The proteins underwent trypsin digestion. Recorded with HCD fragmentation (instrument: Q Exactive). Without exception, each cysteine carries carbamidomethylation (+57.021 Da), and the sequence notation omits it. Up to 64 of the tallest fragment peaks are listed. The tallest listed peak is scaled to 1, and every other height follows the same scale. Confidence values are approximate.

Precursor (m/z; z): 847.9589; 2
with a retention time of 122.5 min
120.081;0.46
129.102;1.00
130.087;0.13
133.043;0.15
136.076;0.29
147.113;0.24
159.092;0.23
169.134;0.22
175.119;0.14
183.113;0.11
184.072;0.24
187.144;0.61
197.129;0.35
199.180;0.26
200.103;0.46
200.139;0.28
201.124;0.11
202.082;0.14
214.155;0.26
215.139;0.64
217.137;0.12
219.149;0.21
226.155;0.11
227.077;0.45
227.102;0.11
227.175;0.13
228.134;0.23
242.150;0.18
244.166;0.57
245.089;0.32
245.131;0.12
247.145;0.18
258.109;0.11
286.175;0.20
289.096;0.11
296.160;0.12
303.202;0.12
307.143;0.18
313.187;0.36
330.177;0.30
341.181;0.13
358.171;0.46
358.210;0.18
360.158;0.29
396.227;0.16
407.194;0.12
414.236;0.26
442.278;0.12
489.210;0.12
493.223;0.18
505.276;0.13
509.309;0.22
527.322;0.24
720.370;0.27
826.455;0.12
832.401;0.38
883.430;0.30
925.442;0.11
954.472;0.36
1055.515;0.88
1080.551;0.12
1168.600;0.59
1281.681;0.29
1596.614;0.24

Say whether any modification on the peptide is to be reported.
No modifications to list.

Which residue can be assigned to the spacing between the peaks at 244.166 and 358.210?
Measured gap 114.044 versus residue mass 114.043: a match to asparagine (N).

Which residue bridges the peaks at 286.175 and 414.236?
Observed 128.061, residue mass 128.059, matched to glutamine (Q).

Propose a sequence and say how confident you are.
- TLAQLITAYSQFNPK (99%)

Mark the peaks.
120.081 is imm F, 129.102 is y1-H2O, 130.087 is y1-NH3, 136.076 is imm Y, 147.113 is y1, 187.144 is a2, 197.129 is b2-H2O, 199.180 is internal LI-CO, 200.103 is internal AQ, 214.155 is internal QL-CO, 215.139 is b2, 226.155 is y2-H2O, 227.175 is internal LI, 242.150 is internal QL, 244.166 is y2, 286.175 is b3, 313.187 is internal LAQ, 341.181 is y3-NH3, 358.210 is y3, 396.227 is b4-H2O, 414.236 is b4, 505.276 is y4, 509.309 is b5-H2O, 527.322 is b5, 720.370 is y6, 883.430 is y7, 954.472 is y8, 1055.515 is y9, 1168.600 is y10, 1281.681 is y11

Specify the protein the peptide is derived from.
Signal recognition particle subunit SRP72 (NEMVEDRAFT_v1g85930, A7RLD9), residues 478 to 492.

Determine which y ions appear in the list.
y1, y2, y3, y4, y6, y7, y8, y9, y10 and y11.